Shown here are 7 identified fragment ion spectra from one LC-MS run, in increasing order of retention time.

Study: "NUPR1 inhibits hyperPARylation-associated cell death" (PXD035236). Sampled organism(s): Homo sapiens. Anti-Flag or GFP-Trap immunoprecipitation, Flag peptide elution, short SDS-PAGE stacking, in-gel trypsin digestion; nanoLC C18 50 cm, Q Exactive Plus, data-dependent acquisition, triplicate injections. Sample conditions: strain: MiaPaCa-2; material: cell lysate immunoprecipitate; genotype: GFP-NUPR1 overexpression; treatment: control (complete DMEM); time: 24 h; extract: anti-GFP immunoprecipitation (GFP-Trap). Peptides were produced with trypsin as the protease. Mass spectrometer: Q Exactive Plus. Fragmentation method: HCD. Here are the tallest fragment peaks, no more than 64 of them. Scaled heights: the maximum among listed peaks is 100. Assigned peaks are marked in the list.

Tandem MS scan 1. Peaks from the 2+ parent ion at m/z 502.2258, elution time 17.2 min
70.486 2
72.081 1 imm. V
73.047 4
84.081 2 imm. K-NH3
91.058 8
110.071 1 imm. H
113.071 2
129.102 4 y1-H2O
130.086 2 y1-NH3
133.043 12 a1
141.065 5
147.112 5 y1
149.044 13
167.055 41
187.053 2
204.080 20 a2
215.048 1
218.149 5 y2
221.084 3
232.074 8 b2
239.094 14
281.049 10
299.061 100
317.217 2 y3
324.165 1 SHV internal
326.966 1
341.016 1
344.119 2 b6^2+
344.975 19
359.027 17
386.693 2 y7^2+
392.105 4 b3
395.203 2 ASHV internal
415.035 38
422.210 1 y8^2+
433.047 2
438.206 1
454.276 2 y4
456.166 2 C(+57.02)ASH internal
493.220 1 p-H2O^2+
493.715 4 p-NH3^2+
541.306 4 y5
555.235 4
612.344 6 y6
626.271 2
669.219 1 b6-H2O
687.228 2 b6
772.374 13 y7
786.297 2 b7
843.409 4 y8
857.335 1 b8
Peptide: C(+57.02)AC(+57.02)ASHVAK
Assignment confidence: very high, 99%
Matched intensity: 28%; Measured neutral mass: 1002.437 Da

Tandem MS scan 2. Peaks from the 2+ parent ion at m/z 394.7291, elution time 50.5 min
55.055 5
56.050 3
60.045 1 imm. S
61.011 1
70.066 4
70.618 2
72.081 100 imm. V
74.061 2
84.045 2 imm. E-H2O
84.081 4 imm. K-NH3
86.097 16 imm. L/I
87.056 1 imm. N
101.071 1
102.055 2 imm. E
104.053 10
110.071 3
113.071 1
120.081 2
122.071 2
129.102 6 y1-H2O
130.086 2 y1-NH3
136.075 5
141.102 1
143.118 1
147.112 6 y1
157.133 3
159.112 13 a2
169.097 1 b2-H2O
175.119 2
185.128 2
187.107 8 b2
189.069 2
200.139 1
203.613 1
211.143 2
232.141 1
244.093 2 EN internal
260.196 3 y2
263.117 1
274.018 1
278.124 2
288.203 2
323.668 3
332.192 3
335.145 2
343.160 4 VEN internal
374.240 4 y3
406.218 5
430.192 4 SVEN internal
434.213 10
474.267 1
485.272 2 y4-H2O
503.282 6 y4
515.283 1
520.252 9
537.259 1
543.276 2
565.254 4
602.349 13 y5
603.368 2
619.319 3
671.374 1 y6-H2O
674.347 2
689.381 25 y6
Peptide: VSVENIK
Assignment confidence: very high, 99%
Matched intensity: 67%; Measured neutral mass: 787.444 Da

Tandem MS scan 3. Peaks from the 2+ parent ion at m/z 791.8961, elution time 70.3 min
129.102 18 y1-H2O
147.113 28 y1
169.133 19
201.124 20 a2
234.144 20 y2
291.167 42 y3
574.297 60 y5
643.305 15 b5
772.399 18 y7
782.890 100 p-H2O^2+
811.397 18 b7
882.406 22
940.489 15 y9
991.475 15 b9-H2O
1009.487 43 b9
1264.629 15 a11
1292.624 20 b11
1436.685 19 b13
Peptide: EVEERPAPTPWGSK
Assignment confidence: high, 90%
Matched intensity: 92%; Measured neutral mass: 1581.778 Da

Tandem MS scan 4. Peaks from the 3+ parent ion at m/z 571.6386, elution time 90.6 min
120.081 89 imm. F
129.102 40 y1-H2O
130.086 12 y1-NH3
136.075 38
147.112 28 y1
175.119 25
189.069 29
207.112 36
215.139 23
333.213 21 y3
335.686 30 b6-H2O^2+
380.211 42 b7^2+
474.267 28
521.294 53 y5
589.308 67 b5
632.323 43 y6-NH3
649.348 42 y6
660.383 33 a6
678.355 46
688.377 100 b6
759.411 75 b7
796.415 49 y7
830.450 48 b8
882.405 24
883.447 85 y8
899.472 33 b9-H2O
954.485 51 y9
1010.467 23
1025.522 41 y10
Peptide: SRPFTVAASFQSTSVK
Assignment confidence: very high, 99%
Matched intensity: 78%; Measured neutral mass: 1711.894 Da

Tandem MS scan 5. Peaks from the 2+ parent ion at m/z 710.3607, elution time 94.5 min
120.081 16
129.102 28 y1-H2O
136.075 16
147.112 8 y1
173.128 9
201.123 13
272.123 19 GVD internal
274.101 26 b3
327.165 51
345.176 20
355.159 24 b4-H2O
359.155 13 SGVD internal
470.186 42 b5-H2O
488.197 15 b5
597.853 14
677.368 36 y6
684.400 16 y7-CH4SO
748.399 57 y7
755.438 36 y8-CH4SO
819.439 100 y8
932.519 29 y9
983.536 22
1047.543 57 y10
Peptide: ESGVDIAAGNM(+15.99)LVK
Assignment confidence: very high, 99%
Matched intensity: 76%; Measured neutral mass: 1418.707 Da

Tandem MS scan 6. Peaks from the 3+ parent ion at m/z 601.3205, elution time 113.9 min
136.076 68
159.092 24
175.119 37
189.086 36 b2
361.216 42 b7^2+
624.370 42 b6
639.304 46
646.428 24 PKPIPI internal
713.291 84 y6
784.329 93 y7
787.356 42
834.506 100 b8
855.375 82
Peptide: STPKPIPILAAGFC(+57.02)SDK
Assignment confidence: high, 90%
Matched intensity: 59%; Measured neutral mass: 1800.940 Da

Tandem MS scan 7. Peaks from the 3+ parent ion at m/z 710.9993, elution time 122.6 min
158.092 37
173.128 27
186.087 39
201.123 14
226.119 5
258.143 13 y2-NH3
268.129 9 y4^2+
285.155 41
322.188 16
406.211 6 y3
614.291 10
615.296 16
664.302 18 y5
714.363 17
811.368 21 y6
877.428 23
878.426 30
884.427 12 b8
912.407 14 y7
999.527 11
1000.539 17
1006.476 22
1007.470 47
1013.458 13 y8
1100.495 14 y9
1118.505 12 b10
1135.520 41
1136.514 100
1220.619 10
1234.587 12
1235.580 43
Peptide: GKHDFIGEFSTTFEEMQK
Assignment confidence: high, 90%
Matched intensity: 18%; Measured neutral mass: 2129.976 Da